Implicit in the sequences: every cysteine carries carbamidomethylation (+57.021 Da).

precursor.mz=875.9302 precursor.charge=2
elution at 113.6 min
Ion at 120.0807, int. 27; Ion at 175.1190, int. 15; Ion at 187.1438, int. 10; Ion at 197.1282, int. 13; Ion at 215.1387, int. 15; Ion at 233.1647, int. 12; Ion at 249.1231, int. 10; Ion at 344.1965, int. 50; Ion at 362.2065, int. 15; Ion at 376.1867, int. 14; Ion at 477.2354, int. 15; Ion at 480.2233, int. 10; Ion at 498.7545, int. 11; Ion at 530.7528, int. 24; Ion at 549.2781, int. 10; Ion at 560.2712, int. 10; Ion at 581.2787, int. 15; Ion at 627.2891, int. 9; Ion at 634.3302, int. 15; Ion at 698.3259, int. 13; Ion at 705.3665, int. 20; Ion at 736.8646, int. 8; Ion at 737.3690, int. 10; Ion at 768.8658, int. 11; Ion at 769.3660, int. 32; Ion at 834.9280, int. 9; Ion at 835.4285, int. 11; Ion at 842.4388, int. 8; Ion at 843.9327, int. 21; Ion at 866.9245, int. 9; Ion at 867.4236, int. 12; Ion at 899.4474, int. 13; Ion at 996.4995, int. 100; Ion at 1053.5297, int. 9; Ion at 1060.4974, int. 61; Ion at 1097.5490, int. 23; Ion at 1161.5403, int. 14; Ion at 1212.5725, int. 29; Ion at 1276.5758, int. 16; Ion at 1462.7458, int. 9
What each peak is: 175.1190 [y1]; 480.2233 [y4]; 627.2891 [y5]; 698.3259 [y6]; 769.3660 [y7]; 1060.4974 [y10]; 530.7528 [y10++]; 1161.5403 [y11]; 581.2787 [y11++]; 1276.5758 [y12]; 768.8658 [y14++]; 215.1387 [b2]; 362.2065 [b3]; 1053.5297 [b10]; 634.3302 [y6-CH4SO]; 705.3665 [y7-CH4SO]; 899.4474 [y9-CH4SO]; 996.4995 [y10-CH4SO]; 498.7545 [y10-CH4SO++]; 1097.5490 [y11-CH4SO]; 549.2781 [y11-CH4SO++]; 1212.5725 [y12-CH4SO]; 736.8646 [y14-CH4SO++]; 197.1282 [b2-H2O]; 344.1965 [b3-H2O]; 187.1438 [a2]; 843.9327 [precursor-CH4SO++]; 866.9245 [precursor-H2O++]; 867.4236 [precursor-NH3++]; 249.1231 [int(TF)]; 376.1867 [int(FLD)]; 477.2354 [int(TFLD)]; 120.0807 [imm F]; 737.3690 [y14-CH4SO++ iso1]
Sequence: ITFLDTPGHAAFSAM[+15.9949]R
Confidence in the match: 0.99
Other candidates: n/a
Molecular formula: C78H119N21O23S | Theoretical neutral mass: 1749.8508 Da | Precursor mass error: -2.9 ppm | Explained intensity: 92% | Bond coverage: 10 of 15 | From protein: Translation initiation factor IF-2, mitochondrial (MTIF2, P46199) | Position in protein: 230-245 | Protein's organism: Homo sapiens | Neutral mass: 1749.846 Da

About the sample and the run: The sample was sourced from Homo sapiens. Sample details: run type: fraction series; strain: HEK293; material: cells; dose: 250 µg peptide; fraction: 06. The proteins were cleaved with trypsin. These are HCD spectra.